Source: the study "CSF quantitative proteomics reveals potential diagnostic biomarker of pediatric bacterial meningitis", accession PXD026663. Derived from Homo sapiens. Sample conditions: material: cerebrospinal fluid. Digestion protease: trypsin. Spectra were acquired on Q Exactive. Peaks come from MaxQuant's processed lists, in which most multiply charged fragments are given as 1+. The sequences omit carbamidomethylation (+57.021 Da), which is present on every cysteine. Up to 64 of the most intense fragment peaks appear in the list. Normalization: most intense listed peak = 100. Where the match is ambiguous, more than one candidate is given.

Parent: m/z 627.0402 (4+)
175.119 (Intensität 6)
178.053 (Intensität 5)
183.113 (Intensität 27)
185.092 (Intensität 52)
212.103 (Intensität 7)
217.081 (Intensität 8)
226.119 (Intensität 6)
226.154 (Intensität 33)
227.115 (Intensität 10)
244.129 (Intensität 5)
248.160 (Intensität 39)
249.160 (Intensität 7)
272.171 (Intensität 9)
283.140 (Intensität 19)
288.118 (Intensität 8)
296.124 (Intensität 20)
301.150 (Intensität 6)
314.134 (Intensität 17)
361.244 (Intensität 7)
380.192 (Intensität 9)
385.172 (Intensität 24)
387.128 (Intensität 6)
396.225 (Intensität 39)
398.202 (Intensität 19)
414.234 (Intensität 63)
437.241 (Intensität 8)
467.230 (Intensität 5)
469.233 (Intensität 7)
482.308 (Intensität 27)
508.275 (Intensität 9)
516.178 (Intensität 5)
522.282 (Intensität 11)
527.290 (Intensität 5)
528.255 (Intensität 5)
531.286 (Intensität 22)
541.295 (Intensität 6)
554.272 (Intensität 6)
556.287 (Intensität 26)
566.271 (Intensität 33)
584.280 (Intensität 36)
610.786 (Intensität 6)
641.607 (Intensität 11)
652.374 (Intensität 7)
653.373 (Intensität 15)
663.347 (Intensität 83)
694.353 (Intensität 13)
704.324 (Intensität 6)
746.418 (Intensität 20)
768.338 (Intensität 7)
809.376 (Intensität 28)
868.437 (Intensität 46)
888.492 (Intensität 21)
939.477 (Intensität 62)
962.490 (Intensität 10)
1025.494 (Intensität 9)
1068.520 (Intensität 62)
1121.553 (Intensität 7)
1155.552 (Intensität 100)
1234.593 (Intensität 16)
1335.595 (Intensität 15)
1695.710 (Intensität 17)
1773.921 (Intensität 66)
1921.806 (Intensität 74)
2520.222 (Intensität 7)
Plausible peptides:
- AVGDKLPECEADDGCPKPPEIAH | 90%
Mods: only the fixed ones | Formula: C105H165N29O38S2 | Error: +0.2 ppm | Backbone bonds with an ion: 10 of 22 | Protein match: Haptoglobin (HP, P00738) | Organism: Homo sapiens | Observed mass: 2504.132 Da | Order not shown by the fragments: A1-L6, P7-E8, E10-A11, D13-C15, E20-I21, A22-H23
Fragment assignments: 227.115 y2, 469.233 y4, 663.347 y6, 396.225 y7²⁺, 888.492 y8, 610.786 y11²⁺, 1335.595 y12, 768.338 y14²⁺, 1695.710 y15, 1921.806 y17, 226.119 y4-H2O²⁺, 301.150 GDK internal, 414.234 GDKL internal, 437.241 PPEI internal, 508.275 PPEIA internal, 516.178 PECE internal